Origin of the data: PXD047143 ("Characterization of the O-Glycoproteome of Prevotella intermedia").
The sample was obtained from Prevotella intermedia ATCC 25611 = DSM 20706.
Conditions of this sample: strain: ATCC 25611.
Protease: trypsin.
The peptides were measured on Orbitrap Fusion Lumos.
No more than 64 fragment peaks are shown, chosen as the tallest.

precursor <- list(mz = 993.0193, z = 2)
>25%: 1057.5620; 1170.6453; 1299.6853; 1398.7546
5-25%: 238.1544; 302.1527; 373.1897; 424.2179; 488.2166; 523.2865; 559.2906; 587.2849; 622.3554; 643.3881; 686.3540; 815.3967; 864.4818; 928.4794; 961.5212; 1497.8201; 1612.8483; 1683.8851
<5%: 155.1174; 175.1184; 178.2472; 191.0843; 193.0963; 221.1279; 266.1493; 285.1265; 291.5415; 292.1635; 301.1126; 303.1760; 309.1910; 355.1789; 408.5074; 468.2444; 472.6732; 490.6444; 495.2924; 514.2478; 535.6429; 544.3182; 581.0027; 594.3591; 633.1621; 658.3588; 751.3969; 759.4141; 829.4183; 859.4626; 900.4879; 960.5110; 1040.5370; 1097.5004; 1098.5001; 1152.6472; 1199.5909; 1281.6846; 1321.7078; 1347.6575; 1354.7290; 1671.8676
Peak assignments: {"y1 +R": 175.1184, "y3 +GA": 303.1760, "y5 +QL": 544.3182, "y6 +V": 643.3881, "y8 +TD": 859.4626, "y9 +T": 960.5110, "y10 +P": 1057.5620, "y11 +I": 1170.6453, "y12 +E": 1299.6853, "y13 +V": 1398.7546, "y14 +V": 1497.8201, "y15 +D": 1612.8483, "y16 +A": 1683.8851, "b2 +(+42.01)-MK": 302.1527, "b3 +A": 373.1897, "b4 +D": 488.2166, "b5 +V": 587.2849, "b6 +V": 686.3540, "b7 +E": 815.3967, "b8 +I": 928.4794, "y10-NH3": 1040.5370, "y12-H2O": 1281.6846, "b2-NH3": 285.1265, "b3-H2O": 355.1789, "a5": 559.2906, "a6": 658.3588, "a8": 900.4879, "internal-PTTDV": 514.2478}
Top candidate: (+42.01)-MKADVVEIPTTDVQLGAR (likely) / MK(+42.01)ADVVEIPTTDVQLGAR (unlikely)
The doubt is over which residue is modified.
Precursor neutral mass: 1984.024 Da